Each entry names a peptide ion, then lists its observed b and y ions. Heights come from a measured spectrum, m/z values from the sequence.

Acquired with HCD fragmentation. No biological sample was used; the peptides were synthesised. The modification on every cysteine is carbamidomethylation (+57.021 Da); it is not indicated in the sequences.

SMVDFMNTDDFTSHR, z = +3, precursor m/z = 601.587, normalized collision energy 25
219.0798[45] b2
500.2576[8] y4
546.7389[15] y9^2
612.2591[17] y10^2
647.3260[7] y5
685.7933[36] y11^2
743.3068[55] y12^2
792.8410[100] y13^2
877.3799[10] y7
978.4276[11] y8
1092.4705[11] y9

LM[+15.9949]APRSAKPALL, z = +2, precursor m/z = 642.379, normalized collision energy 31
132.1019[9] y1
245.1860[18] y2
261.1267[33] b2
332.1638[19] b3
413.2758[44] y4
520.2895[29] b10^2
576.8315[57] b11^2
585.8368[34] y11^2
743.3868[15] b7
871.4818[100] b8
952.5938[17] y9
1039.5717[31] b10

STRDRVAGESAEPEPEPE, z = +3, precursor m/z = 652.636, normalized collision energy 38
148.0604[4] y1
189.0870[1] b2
245.1132[100] y2
308.6617[1] b5^2
345.1881[1] b3
374.1558[1] y3
393.7145[1] b7^2
422.2252[1] b8^2
460.2150[6] b4
471.2086[1] y4
486.7465[5] b9^2
530.2625[4] b10^2
565.7811[5] b11^2
616.3162[18] b5
630.3024[32] b12^2
678.8287[9] b13^2
715.3846[1] b6
743.3500[25] b14^2
786.4217[1] b7
791.8764[5] b15^2
856.3977[9] b16^2
972.4857[1] b9
1059.5178[1] b10
1130.5549[1] b11
1259.5974[1] b12
1485.6929[1] b14

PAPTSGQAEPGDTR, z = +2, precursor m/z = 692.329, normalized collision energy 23
169.0972[5] b2
276.1666[18] y2
367.1976[2] b4
454.2296[2] b5
545.2678[14] y5
608.2836[100] y12^2
639.3097[3] b7
643.8022[7] y13^2
674.3104[5] y6
710.3468[2] b8
745.3475[4] y7
839.3893[10] b9
930.4276[4] y9
1017.4596[3] y10
1108.4906[10] b12
1215.5601[7] y12

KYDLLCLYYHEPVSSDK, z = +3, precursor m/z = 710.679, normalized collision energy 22
147.1128[20] y1
262.1397[6] y2
292.1656[18] b2
349.1718[5] y3
397.1993[4] b6^2
407.1925[16] b3
436.2038[11] y4
449.7169[33] y8^2
453.7413[5] b7^2
520.2766[7] b4
531.2485[18] y9^2
535.2722[5] y5
535.2729[5] b8^2
612.7802[10] y10^2
616.8046[2] b9^2
632.3250[58] y6
669.3223[5] y11^2
685.3341[33] b10^2
749.3376[21] y12^2
749.8554[70] b11^2
761.3676[25] y7
793.3913[5] b6
798.3818[2] b12^2
805.8796[19] y13^2
862.4216[18] y14^2
891.4320[3] b14^2
898.4265[18] y8
919.9351[48] y15^2
992.4615[19] b16^2
1001.4667[100] y16^2
1061.4899[9] y9
1069.5387[9] b8
1224.5531[4] y10
1232.6021[7] b9
1498.7035[2] b11